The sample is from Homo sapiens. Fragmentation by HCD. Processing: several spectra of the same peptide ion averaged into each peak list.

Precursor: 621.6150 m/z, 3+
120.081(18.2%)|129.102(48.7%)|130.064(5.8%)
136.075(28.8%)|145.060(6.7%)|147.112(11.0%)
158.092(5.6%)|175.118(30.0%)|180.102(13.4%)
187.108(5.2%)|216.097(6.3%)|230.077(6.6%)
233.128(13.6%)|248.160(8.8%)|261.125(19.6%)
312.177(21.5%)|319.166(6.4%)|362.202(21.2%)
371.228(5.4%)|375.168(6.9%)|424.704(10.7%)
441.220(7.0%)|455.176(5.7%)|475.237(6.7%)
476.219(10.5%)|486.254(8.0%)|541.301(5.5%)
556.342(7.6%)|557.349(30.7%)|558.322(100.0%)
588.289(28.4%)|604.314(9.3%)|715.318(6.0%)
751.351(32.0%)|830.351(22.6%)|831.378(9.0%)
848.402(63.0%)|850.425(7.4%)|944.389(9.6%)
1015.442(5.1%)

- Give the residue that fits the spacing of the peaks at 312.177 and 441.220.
  The spacing of 129.043 matches glutamate (E), whose residue mass is 129.043.

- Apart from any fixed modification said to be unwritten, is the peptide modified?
  No modification to report.

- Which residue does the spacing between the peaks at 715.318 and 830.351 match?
  Difference 115.033, in line with aspartate (D) (residue mass 115.027).

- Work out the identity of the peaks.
  175.118 y(1) +R, 312.177 y(2) +H, 441.220 y(3) +E, 588.289 y(4) +F, 751.351 y(5) +Y, 848.402 y(6) +P, 424.704 y(6) 2+, 371.228 b(3) +KIE, 486.254 b(4) +D, 715.318 b(6) +DN, 830.351 b(7) +D, 944.389 b(8) +N, 1015.442 b(9) +A, 158.092 y(1)-NH3, 831.378 y(6)-NH3, 230.077 internal DN, 233.128 internal PY-CO, 261.125 internal PY, 120.081 immonium F, 136.075 immonium Y

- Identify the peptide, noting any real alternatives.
  1. KIEDDNDNAPYFEHR	0.99

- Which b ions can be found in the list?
  b3, b4, b6, b7, b8 and b9.